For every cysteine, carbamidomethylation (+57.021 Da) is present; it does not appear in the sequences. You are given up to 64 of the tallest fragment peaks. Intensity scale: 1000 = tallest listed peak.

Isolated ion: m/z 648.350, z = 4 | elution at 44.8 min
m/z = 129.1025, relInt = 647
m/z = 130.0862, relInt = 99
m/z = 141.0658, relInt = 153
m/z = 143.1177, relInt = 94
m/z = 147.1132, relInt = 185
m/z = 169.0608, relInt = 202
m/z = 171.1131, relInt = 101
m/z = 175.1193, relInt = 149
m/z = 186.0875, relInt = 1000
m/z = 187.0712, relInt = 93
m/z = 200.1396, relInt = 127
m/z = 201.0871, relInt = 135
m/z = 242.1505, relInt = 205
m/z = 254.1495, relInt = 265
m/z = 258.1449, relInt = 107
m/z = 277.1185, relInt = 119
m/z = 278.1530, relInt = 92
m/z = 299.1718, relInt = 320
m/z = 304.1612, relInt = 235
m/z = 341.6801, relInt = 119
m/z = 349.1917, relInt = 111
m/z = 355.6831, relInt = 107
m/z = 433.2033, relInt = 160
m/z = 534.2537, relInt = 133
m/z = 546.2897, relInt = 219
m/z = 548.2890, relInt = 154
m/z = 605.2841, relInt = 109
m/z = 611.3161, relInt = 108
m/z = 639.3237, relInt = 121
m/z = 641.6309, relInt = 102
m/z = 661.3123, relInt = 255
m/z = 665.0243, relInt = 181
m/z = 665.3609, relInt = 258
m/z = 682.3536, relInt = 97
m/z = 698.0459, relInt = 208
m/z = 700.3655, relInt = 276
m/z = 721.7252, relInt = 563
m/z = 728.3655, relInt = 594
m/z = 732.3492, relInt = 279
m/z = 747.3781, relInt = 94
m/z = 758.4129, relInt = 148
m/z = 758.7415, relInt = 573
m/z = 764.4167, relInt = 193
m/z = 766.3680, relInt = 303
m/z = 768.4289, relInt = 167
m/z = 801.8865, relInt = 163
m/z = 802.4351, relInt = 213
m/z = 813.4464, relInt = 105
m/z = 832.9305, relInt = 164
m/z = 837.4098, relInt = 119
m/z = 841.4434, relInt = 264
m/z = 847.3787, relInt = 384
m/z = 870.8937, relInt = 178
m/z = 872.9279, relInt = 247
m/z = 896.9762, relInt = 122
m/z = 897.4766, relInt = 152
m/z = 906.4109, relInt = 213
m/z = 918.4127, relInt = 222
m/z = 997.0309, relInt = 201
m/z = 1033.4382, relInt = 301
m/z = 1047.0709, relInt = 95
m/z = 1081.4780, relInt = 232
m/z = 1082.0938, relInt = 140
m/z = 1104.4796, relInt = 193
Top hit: ANIQAVSLKIQTLKSNNSMAQAMK selected as M+1
Posterior probability: 55%
Also possible: ANIQ(+0.98)AVSLKIQTLKSNNSMAQAMK - 35%
Deamidation and a 13C precursor both add about 1 Da.
Source protein: Charged multivesicular body protein 2a (CHMP2A, O43633) | Precursor neutral mass: 2589.371 Da (M+1 peak)
Ion assignments (best match):
- 186.09: b2
- 129.10: y1-H2O
- 721.73: y20^3
- 299.17: b3
- 766.37: y7
- 665.36: y18^3+i
- 1081.48: y10
- 698.05: y19^3
- 169.06: b2-NH3
- 997.03: y18^2
- 764.42: y21^3
- 147.11: y1
- 665.02: y18^3
- 832.93: y15^2
- 548.29: y5
- 897.48: y16^2+i
- 1082.09: y20^2
- 896.98: y16^2
- 349.19: y3
- 605.28: y11^2
- 258.14: int. AVS
- 130.09: y1-NH3
- 278.15: y2

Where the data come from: The sample analysed here came from Homo sapiens. The peptides come from proteins digested with trypsin. The spectra were recorded with HCD fragmentation.